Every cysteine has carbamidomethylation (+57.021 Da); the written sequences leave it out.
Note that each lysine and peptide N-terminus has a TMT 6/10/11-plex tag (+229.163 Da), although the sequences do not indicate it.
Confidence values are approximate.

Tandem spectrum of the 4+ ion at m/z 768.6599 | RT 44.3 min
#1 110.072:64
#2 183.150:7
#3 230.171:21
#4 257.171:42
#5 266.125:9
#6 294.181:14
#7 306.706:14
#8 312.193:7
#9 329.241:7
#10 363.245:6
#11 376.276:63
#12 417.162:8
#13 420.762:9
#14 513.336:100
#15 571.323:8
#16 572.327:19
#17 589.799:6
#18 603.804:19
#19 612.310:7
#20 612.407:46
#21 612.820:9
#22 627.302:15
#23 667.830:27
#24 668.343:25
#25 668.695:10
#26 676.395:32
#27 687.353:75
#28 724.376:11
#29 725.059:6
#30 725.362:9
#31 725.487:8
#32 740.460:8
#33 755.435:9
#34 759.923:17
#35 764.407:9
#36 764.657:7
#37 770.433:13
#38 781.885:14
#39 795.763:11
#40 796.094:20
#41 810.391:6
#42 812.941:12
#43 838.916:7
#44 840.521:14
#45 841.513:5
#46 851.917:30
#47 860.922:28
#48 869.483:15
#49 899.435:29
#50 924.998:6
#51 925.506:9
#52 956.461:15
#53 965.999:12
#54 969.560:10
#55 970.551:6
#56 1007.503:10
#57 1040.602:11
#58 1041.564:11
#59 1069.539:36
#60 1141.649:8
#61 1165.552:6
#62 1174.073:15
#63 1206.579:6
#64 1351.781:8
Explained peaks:
376.276 → y_1+ +K
513.336 → y_2+ +H
257.171 → y_2++
612.407 → y_3+ +V
306.706 → y_3++
725.487 → y_4+ +I
363.245 → y_4++
840.521 → y_5+ +D
420.762 → y_5++
969.560 → y_6+ +E
1040.602 → y_7+ +A
1141.649 → y_8+ +T
571.323 → y_8++
1351.781 → y_10+ +PL
676.395 → y_10++
755.435 → y_12++ +GT
812.941 → y_13++ +D
869.483 → y_14++ +L
725.059 → y_18+++
795.763 → y_20+++ +PD
329.241 → b_1+ +V
572.327 → b_3+ +QD
687.353 → b_4+ +D
899.435 → b_6+ +PD
956.461 → b_7+ +G
1069.539 → b_8+ +L
1206.579 → b_9+ +H
603.804 → b_9++
667.830 → b_10++ +Q
724.376 → b_11++ +L
781.885 → b_12++ +D
810.391 → b_13++ +G
860.922 → b_14++ +T
965.999 → b_16++ +PL
1174.073 → b_20++
924.998 → y_15-NH3++
851.917 → b_14-H2O++
1007.503 → b_17-H2O++
1165.552 → b_20-NH3++
764.407 → precursor-NH3++++
266.125 → int(HQ)
294.181 → int(TPL-H2O)
312.193 → int(TPL)
417.162 → int(TAED)
627.302 → int(PLTAED)
110.072 → immonium H
230.171 → cleaved tag
764.657 → precursor-NH3++++ isotope
796.094 → y_20+++ isotope
925.506 → y_15-NH3++ isotope
Putative IDs:
* VQDDPDGLHQLDGTPLTAEDIVHK | 99%
Modifications: only the fixed ones; Elemental formula: C128[13C]8H217N33[15N]2O45; Error: +4.2 ppm; Cleavages seen: 20 of 23; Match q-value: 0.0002; Organism: Rattus norvegicus; Order taken from the database: Q2-D3, P5-D6, P15-L16

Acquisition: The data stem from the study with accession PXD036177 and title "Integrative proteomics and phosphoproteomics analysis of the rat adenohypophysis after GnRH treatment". Organism(s): Rattus norvegicus. Recorded for this sample: material: adenohypophysis; multiplexed conditions: negative control and GnRH (gonadorelin) treated. Digestion: trypsin. Mass spectrometer: Q Exactive HF. Fragmentation method: HCD.